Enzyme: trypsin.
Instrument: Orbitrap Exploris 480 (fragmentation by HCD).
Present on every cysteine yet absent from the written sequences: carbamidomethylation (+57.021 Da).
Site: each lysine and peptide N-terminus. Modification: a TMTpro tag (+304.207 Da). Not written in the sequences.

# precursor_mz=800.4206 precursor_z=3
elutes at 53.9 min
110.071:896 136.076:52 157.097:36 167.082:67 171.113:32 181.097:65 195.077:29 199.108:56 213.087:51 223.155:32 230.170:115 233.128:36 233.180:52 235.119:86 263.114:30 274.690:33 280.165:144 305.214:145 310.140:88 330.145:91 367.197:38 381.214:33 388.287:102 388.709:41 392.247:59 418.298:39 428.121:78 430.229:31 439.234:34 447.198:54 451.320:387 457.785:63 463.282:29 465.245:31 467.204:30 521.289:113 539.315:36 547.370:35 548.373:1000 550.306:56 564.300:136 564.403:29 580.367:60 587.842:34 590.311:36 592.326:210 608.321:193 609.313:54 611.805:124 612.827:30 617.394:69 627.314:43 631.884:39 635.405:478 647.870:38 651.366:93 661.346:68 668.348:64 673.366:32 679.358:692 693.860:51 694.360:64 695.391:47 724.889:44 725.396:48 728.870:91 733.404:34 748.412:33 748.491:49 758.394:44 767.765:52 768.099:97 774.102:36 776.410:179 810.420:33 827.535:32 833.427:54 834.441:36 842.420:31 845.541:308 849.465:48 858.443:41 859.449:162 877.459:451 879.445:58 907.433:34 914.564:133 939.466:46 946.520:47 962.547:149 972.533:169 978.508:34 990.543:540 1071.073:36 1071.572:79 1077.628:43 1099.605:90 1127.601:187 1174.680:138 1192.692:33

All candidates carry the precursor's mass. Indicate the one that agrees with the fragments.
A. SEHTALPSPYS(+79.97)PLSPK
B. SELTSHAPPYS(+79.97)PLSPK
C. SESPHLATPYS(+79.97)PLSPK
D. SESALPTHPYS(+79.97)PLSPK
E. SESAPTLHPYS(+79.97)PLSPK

Result: E, SESAPTLHPYS(+79.97)PLSPK. In terms of matched b and y ions, the counts are 13 for A, 12 for B, 14 for C, 15 for D and 17 for E.

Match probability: 0.99
Annotation: imm. H (110.07), imm. Y (136.08), int. PT-CO (171.11), int. PT-H2O (181.10), int. PT (199.11), int. HP (235.12), y2^2 (274.69), intact tag (305.21), b1 (392.25), int. PYS(+79.97) (428.12), y1 (451.32), y6-H3PO4^2 (457.79), b2 (521.29), y7-H3PO4^2 (539.32), y2 (548.37), b8^2 (564.30), y8-H3PO4^2 (587.84), b3-H2O (590.31), b3 (608.32), b9^2 (612.83), y3-H2O (617.39), y3 (635.41), a4 (651.37), b4-H2O (661.35), b4 (679.36), b10^2 (694.36), b11-H3PO4^2 (728.87), a5 (748.41), y4 (748.49), b5-H2O (758.39), parent-H3PO4^3 (767.77), parent-H3PO4^3 M+1 (768.10), b5 (776.41), y5-H2O (827.54), y5 (845.54), a6 (849.47), b6-H2O (859.45), b6 (877.46), y6-H3PO4 (914.56), a7 (962.55), b7-H2O (972.53), b7 (990.54), y7-H3PO4 (1077.63), a8 (1099.61), b8 (1127.60), y8-H3PO4 (1174.68)